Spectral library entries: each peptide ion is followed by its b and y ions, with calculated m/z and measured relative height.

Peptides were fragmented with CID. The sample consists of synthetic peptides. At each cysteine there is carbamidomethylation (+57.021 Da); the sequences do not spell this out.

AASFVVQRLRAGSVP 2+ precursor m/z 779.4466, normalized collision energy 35
230.114	1	b3
350.211	1	y7^2
359.193	4	y4
377.182	3	b4
428.262	1	y8^2
430.230	2	y5
430.243	2	b8^2
476.250	8	b5
486.785	1	b9^2
492.291	1	y9^2
541.825	2	y10^2
564.835	20	b10^2
575.319	4	b6
586.331	12	y6
600.354	3	b11^2
628.865	4	b12^2
672.381	40	b13^2
699.415	22	y7
703.377	5	b7
708.410	100	y13^2
721.915	73	b14^2
743.928	5	y14^2
855.516	2	y8
859.478	10	b8
972.562	12	b9
983.574	2	y9
1082.643	3	y10
1128.664	1	b10
1181.711	1	y11
1199.701	1	b11
1328.780	1	y12
1343.754	1	b13
1442.823	1	b14

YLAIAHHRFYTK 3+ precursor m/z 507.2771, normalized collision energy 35
147.113	1	y1
206.116	1	y3^2
248.160	1	y2
277.155	10	b2
279.650	1	y4^2
335.190	1	b6^2
348.192	3	b3
357.700	1	y5^2
403.719	1	b7^2
411.224	1	y3
426.230	2	y6^2
461.276	1	b4
481.770	1	b8^2
494.759	3	y7^2
530.278	6	y8^2
532.313	1	b5
555.304	1	b9^2
558.292	1	y4
586.820	6	y9^2
622.338	100	y10^2
636.835	1	b10^2
669.372	1	b6
678.880	9	y11^2
687.359	1	b11^2
714.393	1	y5
806.431	1	b7
851.452	1	y6
1059.548	1	y8

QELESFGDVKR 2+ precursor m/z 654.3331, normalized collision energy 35
258.108	15	b2
287.669	1	y5^2
303.214	8	y2
361.203	2	y6^2
371.193	17	b3
402.282	67	y3
404.719	13	y7^2
469.241	11	y8^2
500.235	15	b4
517.309	12	y4
525.783	50	y9^2
567.277	1	b10^2
574.331	64	y5
587.267	4	b5
590.304	8	y10^2
721.399	41	y6
734.336	6	b6
791.357	5	b7
808.431	100	y7
906.384	19	b8
937.474	54	y8
1005.452	3	b9
1050.558	59	y9
1133.547	6	b10
1179.600	1	y10

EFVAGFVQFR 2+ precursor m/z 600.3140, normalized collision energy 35
175.119	2	y1
277.118	18	b2
322.187	27	y2
348.695	1	y5^2
376.187	18	b3
377.206	2	y6^2
412.724	5	y7^2
447.224	16	b4
450.246	56	y3
462.259	15	y8^2
504.245	7	b5
535.793	2	y9^2
549.314	88	y4
651.314	16	b6
696.383	30	y5
750.382	12	b7
753.404	100	y6
824.441	77	y7
878.441	8	b8
923.510	24	y8
1025.509	4	b9
1070.578	1	y9

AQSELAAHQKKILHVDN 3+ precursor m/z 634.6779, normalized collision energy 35
200.103	3	b2
248.088	1	y2
287.135	1	b3
347.156	1	y3
404.701	1	b8^2
416.178	1	b4
419.743	1	y7^2
468.730	1	b9^2
483.790	2	y8^2
484.215	2	y4
529.262	1	b5
532.778	1	b10^2
547.819	1	y9^2
596.825	5	b11^2
597.299	5	y5
600.299	1	b6
616.349	2	y10^2
651.867	3	y11^2
653.367	1	b12^2
671.336	1	b7
687.386	7	y12^2
709.909	3	b13^2
710.383	3	y6
743.928	5	y13^2
778.439	6	b14^2
808.395	14	b8
808.449	14	y14^2
827.973	10	b15^2
838.478	1	y7
851.965	100	y15^2
885.487	3	b16^2
915.995	1	y16^2
936.453	1	b9
966.573	1	y8
1064.548	1	b10
1094.632	1	y9
1231.691	1	y10
1302.728	1	y11
1305.727	1	b12
1373.765	1	y12
1418.811	1	b13

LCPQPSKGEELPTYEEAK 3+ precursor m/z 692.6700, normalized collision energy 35
218.150	1	y2
274.122	8	b2
320.153	1	y5^2
347.193	1	y3
370.677	1	y6^2
371.175	1	b3
406.210	1	b7^2
419.203	3	y7^2
476.235	1	y4
499.233	2	b4
499.242	2	b9^2
540.266	1	y9^2
563.763	2	b10^2
596.286	2	b5
604.788	1	y10^2
620.306	6	b11^2
633.298	1	y11^2
639.298	1	y5
668.832	1	b12^2
697.346	1	y12^2
719.356	1	b13^2
740.346	1	y6
789.388	4	y14^2
811.413	1	b7
837.399	9	y7
853.418	1	y15^2
865.409	1	b15^2
868.435	1	b8
901.944	100	y16^2
929.930	1	b16^2
950.483	1	y8
965.449	1	b17^2
981.959	1	y17^2
997.477	1	b9
1079.526	1	y9
1126.520	1	b10
1208.568	1	y10
1239.604	2	b11
1265.590	1	y11
1393.685	1	y12
1577.769	1	y14

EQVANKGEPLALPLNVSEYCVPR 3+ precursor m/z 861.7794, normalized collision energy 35
258.108	1	b2
266.139	1	y4^2
272.172	14	y2
357.177	1	b3
364.190	1	b7^2
371.240	8	y3
412.192	2	y6^2
428.214	1	b4
477.238	1	b9^2
505.242	1	y8^2
531.271	12	y4
533.780	2	b10^2
542.257	2	b5
562.264	2	y9^2
569.299	21	b11^2
618.806	2	y10^2
625.841	37	b12^2
667.332	93	y11^2
670.352	3	b6
674.367	7	b13^2
694.334	24	y5
723.874	22	y12^2
727.373	7	b7
730.909	5	b14^2
759.393	5	y13^2
787.930	12	b15^2
815.935	4	y14^2
823.377	20	y6
837.465	100	b16^2
856.416	1	b8
864.461	1	y15^2
880.981	3	b17^2
910.409	65	y7
928.982	3	y16^2
945.502	15	b18^2
953.469	2	b9
957.493	1	y17^2
1009.477	11	y8
1021.541	1	y18^2
1027.034	10	b19^2
1066.553	5	b10
1078.562	4	y19^2
1107.049	23	b20^2
1123.520	15	y9
1137.590	9	b11
1156.583	56	b21^2
1163.615	5	y21^2
1205.110	1	b22^2
1227.644	1	y22^2
1236.604	4	y10
1250.674	36	b12
1333.657	50	y11
1347.727	1	b13
1446.741	4	y12
1460.811	1	b14
1517.778	1	y13
1574.854	1	b15
1630.862	1	y14
1673.922	1	b16
1727.915	1	y15
1889.997	1	b18

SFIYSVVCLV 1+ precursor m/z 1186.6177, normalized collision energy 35
348.192	1	b3
391.201	1	y3
490.269	2	y4
511.255	3	b4
589.338	4	y5
598.287	2	b5
676.370	8	y6
697.356	20	b6
796.424	30	b7
839.433	11	y7
952.517	14	y8
956.455	35	b8
1069.539	100	b9